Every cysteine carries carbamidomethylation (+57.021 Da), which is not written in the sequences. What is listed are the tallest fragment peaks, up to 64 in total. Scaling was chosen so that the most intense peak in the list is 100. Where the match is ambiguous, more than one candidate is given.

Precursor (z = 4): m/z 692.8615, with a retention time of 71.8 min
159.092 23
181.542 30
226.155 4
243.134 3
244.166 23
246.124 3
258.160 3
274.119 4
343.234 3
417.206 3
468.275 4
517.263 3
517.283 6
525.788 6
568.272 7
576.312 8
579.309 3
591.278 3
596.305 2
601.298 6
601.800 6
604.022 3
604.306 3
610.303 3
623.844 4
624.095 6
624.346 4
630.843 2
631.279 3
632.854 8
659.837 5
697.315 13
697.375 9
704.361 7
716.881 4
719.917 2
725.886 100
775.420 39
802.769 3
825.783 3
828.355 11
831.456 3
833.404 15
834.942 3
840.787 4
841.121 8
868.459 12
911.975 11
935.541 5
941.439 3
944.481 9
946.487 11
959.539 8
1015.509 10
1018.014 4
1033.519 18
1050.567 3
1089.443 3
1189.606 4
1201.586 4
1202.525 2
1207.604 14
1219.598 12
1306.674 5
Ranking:
  DKAFELELSWVGELTN(+0.98)GRHEIVPK - near certain, 99%
PTMs: deamidation on N16
Formula: C125H194N32O39
Calculated mass: 2767.4181 Da
Precursor mass error: -0.4 ppm
Explained intensity: 71%
Bonds covered: 14 of 23
Protein: Proteasome subunit alpha type-3 (PSMA3, P25788)
Protein's organism: Homo sapiens
Precursor neutral mass: 2767.417 Da
Fragment ions:
725.89 → y13 2+
775.42 → y14 2+
244.17 → y2
159.09 → immonium W
1033.52 → b9
833.40 → b7
1219.60 → b10
868.46 → y15 2+
946.49 → b8
911.98 → y16 2+
1015.51 → b9-H2O
697.38 → y12 2+
632.85 → y11 2+
576.31 → y10 2+
704.36 → b6
601.80 → b10-H2O 2+ iso1
601.30 → b10-H2O 2+
525.79 → y9 2+
517.28 → y14 3+
935.54 → y8
659.84 → b11 2+
716.88 → y13-H2O 2+
624.35 → y11-NH3 2+
274.12 → SW internal
468.28 → y8 2+
623.84 → y11-H2O 2+
226.16 → y2-H2O
1201.59 → b10-H2O
343.23 → y3
579.31 → y15 3+
417.21 → b7 2+
591.28 → b5
517.26 → b9 2+
1050.57 → y9
243.13 → EL internal
246.12 → SW-CO internal
610.30 → b10 2+

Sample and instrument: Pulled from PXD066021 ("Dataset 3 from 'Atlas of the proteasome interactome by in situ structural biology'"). The sample is from Homo sapiens. Sample details: strain: HCT116; material: cells; genotype: RPN11 biotin-TEV tagged knock-in; treatment: in situ SDA UV crosslinking. The protein sample was treated with trypsin for digestion. Data were collected on Orbitrap Eclipse.